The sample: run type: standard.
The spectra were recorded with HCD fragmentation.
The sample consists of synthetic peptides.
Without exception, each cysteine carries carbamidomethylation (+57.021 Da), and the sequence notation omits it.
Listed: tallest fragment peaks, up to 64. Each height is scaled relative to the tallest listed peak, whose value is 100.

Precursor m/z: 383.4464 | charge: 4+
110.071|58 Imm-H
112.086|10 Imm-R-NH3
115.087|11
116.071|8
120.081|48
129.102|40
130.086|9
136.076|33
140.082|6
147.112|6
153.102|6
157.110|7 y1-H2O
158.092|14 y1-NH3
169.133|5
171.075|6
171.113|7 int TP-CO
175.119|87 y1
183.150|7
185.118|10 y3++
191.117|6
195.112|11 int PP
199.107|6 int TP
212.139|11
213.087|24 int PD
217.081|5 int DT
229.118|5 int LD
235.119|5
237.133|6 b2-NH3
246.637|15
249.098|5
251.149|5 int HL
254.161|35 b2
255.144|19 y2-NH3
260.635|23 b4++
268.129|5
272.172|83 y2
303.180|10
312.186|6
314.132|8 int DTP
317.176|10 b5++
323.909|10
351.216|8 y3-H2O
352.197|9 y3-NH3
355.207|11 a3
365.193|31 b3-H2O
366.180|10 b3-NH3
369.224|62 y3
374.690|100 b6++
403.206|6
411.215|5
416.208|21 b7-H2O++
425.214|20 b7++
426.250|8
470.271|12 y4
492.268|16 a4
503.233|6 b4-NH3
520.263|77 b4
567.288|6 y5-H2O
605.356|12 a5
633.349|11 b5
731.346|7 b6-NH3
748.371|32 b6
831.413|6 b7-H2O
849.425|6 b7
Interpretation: RPEHLDTPDTPPR
Estimated confidence: 0.99
Formula: C65H103N21O22
Precursor error: -1.4 ppm
Cleavages seen: 9 of 12